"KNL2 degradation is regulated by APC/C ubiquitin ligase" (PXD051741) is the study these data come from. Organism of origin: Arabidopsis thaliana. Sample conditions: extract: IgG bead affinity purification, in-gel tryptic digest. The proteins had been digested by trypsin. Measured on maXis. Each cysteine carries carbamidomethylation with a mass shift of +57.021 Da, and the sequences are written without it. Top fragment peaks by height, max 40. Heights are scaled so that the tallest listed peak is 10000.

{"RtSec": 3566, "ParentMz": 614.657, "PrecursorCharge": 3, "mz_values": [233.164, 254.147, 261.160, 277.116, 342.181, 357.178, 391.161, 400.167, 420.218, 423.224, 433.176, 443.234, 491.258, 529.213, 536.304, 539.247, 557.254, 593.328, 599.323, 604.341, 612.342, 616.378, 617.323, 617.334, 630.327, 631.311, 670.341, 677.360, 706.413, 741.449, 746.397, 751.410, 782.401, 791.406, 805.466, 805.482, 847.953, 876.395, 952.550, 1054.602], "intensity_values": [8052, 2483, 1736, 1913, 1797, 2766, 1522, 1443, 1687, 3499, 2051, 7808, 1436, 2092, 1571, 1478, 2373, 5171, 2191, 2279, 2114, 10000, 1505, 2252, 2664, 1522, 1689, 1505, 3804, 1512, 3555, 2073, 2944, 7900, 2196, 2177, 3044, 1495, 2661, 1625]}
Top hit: FLNNYHTFVLGLFEK 0.99
Matched intensity: 41%; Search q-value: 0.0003; Observed mass: 1840.949 Da
Annotation: 233.164 -> a2, 261.160 -> b2, 423.224 -> y3, 529.213 -> internal-NNYH, 536.304 -> y4, 593.328 -> y5, 677.360 -> y11^2, 706.413 -> y6, 782.401 -> y13-H2O^2, 791.406 -> y13^2, 805.482 -> y7, 847.953 -> y14^2, 952.550 -> y8